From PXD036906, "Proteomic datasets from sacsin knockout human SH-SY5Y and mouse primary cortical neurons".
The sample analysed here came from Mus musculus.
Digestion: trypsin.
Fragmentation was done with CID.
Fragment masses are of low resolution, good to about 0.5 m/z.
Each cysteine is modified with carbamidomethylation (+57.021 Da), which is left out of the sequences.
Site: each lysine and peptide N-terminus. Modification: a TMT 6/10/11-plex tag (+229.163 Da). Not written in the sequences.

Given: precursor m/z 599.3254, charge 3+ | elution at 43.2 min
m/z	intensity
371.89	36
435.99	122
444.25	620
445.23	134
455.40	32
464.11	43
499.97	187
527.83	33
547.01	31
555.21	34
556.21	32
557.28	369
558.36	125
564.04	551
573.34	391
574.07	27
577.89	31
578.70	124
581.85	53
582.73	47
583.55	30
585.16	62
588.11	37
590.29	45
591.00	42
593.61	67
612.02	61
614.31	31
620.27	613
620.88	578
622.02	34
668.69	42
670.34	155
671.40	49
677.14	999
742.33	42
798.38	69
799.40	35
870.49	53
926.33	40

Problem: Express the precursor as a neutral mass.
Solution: (m/z − 1.00728) × 3 = 1794.954 Da.

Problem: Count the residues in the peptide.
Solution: 13 residues.

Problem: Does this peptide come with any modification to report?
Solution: No reportable modification.

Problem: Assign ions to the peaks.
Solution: 435.99 is b5++, 444.25 is y4, 445.23 is y4 M+1, 499.97 is b6++, 527.83 is y9++, 557.28 is y5, 558.36 is y5 M+1, 564.04 is b7++, 614.31 is b3, 620.27 is b8++, 670.34 is y6, 671.40 is y6 M+1, 677.14 is b9++, 742.33 is b4, 798.38 is y7, 799.40 is y7 M+1, 870.49 is b5

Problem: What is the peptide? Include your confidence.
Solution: QQQQQQQILPGDR
Estimated probability: 0.99
Runners-up: none in contention

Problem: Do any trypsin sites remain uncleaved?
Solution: Zero.